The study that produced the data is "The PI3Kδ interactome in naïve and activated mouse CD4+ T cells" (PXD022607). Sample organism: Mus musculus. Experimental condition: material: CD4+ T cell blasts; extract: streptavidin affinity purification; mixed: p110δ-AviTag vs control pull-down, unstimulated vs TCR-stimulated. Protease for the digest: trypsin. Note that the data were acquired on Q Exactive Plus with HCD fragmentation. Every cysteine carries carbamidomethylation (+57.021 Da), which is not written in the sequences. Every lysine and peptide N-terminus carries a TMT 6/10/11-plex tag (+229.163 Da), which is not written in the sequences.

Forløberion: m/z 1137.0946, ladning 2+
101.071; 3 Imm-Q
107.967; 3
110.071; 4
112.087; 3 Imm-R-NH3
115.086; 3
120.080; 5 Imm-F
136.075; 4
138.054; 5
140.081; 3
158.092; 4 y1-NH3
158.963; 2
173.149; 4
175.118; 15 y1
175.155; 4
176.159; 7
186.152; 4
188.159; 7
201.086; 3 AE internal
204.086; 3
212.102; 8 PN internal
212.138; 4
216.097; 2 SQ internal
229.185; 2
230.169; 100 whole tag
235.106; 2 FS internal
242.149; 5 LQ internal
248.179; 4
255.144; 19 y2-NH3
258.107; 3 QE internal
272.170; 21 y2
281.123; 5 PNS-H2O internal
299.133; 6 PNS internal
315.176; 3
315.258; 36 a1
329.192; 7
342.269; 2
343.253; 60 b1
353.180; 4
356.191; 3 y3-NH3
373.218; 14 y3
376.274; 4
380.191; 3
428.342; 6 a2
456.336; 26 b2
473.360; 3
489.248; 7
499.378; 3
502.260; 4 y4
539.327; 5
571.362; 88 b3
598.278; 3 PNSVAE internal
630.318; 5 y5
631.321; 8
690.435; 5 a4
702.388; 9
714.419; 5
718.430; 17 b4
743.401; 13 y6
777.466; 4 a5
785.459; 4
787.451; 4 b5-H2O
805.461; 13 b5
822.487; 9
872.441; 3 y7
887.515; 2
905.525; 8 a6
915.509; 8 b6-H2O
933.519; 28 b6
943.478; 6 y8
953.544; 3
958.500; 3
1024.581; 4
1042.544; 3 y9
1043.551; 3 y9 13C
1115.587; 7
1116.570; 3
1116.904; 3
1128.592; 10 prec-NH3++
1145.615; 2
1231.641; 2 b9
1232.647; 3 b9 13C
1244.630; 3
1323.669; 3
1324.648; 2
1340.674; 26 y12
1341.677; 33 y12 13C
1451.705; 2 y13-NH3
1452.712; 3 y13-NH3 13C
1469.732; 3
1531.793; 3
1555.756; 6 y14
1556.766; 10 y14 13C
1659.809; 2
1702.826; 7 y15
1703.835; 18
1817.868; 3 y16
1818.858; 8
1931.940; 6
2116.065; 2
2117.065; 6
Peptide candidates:
  LLDFSQPNSVAELQETPR - 0.99
Molecular formula: C97[13C]4H162N25[15N]O33 | Calculated monoisotopic mass: 2272.1902 Da | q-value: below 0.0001